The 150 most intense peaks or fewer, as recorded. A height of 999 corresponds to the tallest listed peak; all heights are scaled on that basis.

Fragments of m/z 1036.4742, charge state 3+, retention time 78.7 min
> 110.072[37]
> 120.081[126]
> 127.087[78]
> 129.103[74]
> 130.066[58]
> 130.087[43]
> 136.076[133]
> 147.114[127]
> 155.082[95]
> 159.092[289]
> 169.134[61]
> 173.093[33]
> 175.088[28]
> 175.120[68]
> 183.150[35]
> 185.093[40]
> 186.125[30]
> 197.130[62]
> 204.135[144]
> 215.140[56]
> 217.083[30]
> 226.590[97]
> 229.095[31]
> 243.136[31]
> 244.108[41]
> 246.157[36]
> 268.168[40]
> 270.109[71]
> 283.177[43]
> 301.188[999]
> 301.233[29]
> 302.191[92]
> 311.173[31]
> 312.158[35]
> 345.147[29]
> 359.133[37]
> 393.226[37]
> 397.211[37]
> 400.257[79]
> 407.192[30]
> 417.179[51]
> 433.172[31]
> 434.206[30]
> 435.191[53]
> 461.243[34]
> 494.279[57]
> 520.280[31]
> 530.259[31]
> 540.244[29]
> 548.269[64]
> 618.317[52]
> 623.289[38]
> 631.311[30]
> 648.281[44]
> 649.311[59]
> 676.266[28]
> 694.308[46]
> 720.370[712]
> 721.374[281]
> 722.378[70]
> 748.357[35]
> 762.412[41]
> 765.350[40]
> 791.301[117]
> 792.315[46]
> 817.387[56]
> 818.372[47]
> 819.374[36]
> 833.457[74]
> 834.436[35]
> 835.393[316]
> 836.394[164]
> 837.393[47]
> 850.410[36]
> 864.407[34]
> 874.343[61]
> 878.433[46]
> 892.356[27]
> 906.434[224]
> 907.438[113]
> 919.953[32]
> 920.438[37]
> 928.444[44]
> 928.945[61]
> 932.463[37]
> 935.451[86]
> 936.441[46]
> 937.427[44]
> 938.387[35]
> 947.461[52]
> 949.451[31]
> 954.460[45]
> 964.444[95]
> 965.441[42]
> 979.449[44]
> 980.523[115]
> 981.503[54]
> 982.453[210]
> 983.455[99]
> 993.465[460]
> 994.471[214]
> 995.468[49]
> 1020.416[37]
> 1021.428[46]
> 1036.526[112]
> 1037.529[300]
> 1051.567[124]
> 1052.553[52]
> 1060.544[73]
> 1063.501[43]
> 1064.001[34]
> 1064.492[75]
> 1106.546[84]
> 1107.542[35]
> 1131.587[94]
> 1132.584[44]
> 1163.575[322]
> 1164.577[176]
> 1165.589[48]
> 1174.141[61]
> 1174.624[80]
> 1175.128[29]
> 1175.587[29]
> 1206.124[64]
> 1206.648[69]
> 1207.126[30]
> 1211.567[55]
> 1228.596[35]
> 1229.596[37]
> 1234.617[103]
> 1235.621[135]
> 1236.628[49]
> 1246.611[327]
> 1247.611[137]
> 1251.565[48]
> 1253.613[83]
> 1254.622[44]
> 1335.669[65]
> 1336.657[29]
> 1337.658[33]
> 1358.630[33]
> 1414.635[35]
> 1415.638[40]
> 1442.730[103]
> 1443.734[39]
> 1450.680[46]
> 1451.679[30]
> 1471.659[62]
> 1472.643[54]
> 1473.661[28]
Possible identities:
1. SPSYLTGEFPGDYGWDTAGLSADPETFAR: 0.99
Chemical formula: C140H195N33O48
Monoisotopic mass: 3106.3832 Da
Share of listed intensity explained: 51%
Bonds covered: 22 of 28
Stretches of unproven order: S1-P2, S3-Y4, G7-E8, P10-D12, A22-D23
Marked peaks: 120.081 (F immonium) | 127.087 (int PG-28) | 136.076 (Y immonium) | 155.082 (int PG) | 159.092 (W immonium) | 173.093 (int TA) | 175.120 (y1) | 185.093 (b2) | 197.130 (int LT-18) | 215.140 (int LT) | 217.083 (int DT) | 244.108 (int GW) | 246.157 (y2) | 270.109 (int PGD) | 312.158 (y5^2) | 393.226 (y3) | 407.192 (a4) | 417.179 (b4-18) | 433.172 (int PGDY) | 435.191 (b4) | 461.243 (int PSYL) | 494.279 (y4) | 520.280 (a5) | 530.259 (b5-18) | 548.269 (b5) | 631.311 (b6-18) | 649.311 (b6) | 720.370 (y6) | 721.374 (y6 iso1) | 722.378 (y6 iso2) | 817.387 (b8-18) | 818.372 (y7-17) | 819.374 (y7-17 iso1) | 835.393 (b8) | 836.394 (b8 iso1) | 837.393 (b8 iso2) | 906.434 (y8) | 907.438 (y8 iso1) | 928.945 (y17^2) | 954.460 (a9) | 964.444 (b9-18) | 965.441 (b9-18 iso1) | 982.453 (b9) | 983.455 (b9 iso1) | 993.465 (y9) | 994.471 (y9 iso1) | 995.468 (y9 iso2) | 1063.501 (y20^2) | 1064.001 (y20^2 iso1) | 1106.546 (y10) | 1107.542 (y10 iso1) | 1163.575 (y11) | 1164.577 (y11 iso1) | 1165.589 (y11 iso2) | 1234.617 (y12) | 1235.621 (y12 iso1) | 1236.628 (y12 iso2) | 1251.565 (b12) | 1335.669 (y13) | 1414.635 (b13) | 1415.638 (b13 iso1) | 1450.680 (y14) | 1451.679 (y14 iso1) | 1471.659 (b14)

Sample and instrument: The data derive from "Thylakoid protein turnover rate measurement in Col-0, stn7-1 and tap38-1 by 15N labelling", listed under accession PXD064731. This sample is of Arabidopsis thaliana origin. Enzyme used for proteolysis: trypsin. Precursors were fragmented using HCD; instrument: Orbitrap Exploris 240.